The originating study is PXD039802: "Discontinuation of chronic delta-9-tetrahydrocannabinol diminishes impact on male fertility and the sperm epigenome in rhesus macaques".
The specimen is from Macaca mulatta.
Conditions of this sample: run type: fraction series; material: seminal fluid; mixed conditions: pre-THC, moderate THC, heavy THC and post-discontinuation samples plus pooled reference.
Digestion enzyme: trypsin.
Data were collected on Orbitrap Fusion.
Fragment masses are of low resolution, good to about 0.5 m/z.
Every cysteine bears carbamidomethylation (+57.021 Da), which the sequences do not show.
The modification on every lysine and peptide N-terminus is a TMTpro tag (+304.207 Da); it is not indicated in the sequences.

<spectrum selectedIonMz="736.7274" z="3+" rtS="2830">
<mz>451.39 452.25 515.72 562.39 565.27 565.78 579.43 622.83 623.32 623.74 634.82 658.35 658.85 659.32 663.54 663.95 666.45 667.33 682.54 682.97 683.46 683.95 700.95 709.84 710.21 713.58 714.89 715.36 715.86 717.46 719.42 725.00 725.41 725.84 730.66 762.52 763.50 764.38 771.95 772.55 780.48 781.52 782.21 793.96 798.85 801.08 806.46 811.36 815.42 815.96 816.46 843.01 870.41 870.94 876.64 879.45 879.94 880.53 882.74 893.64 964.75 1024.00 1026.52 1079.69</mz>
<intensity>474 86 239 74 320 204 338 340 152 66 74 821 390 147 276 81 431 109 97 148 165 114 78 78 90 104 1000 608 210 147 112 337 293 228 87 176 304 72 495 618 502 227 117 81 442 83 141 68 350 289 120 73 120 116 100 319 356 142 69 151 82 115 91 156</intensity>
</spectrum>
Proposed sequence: HGTCAAQVDALNSQK
Probability: 0.99
PTMs: only the fixed ones; Calculated mass: 2207.1614 Da; Precursor mass error: -0.5 ppm; Bond coverage: 9 of 14; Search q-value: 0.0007; Protein: Ribonuclease T2 (RNASET2, F7ASF6); Position in protein: 118-132; Observed mass: 2207.160 Da; Residues the ladder does not order: H1-C4, A5-Q7
Annotated peaks:
| m/z | ion |
|---|---|
| 451.39 | y1 |
| 579.43 | y2 |
| 666.45 | y3 |
| 780.48 | y4 |
| 893.64 | y5 |
| 964.75 | y6 |
| 1079.69 | y7 |
| 725.00 | y11^2 |
| 515.72 | b7^2 |
| 565.27 | b8^2 |
| 622.83 | b9^2 |
| 658.35 | b10^2 |
| 714.89 | b11^2 |
| 771.95 | b12^2 |
| 815.42 | b13^2 |
| 879.45 | b14^2 |
| 562.39 | y2-NH3 |
| 762.52 | y4-H2O |
| 452.25 | y1 iso1 |
| 667.33 | y3 iso1 |
| 781.52 | y4 iso1 |